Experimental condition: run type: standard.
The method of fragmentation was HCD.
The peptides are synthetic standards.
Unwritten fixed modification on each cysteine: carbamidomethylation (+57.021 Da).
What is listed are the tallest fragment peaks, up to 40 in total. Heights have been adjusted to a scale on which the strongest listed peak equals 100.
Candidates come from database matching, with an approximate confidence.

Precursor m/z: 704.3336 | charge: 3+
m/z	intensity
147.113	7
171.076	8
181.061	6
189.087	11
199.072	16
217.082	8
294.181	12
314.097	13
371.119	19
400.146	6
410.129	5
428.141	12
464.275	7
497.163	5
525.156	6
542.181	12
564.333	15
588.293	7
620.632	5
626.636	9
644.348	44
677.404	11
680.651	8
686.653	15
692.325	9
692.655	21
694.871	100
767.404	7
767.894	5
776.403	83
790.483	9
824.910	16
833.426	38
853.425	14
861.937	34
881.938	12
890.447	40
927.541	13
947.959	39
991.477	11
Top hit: ESDGGNYTCSIHLGNLVFK, probability 0.99
Molecular formula: C91H139N25O31S
Theoretical neutral mass: 2109.9790 Da
Error: +0.0 ppm
Matched intensity: 85%
Neutral mass: 2109.979 Da
Order not shown by the fragments: S10-I11, G14-V17
Ions assigned: y1 = 147.113, a2 = 189.087, b2-H2O = 199.072, b2 = 217.082, y2 = 294.181, b3-H2O = 314.097, b4-H2O = 371.119, b5-H2O = 428.141, y8^2 = 464.275, b6-H2O = 542.181, y10^2 = 564.333, y11^2 = 644.348, y6 = 677.404, y12^2 = 694.871, y13-H2O^2 = 767.404, y13-NH3^2 = 767.894, y13^2 = 776.403, y7 = 790.483, y14-NH3^2 = 824.910, y14^2 = 833.426, y15-NH3^2 = 853.425, y15^2 = 861.937, y16-NH3^2 = 881.938, y16^2 = 890.447, y8 = 927.541, y17^2 = 947.959, y18^2 = 991.477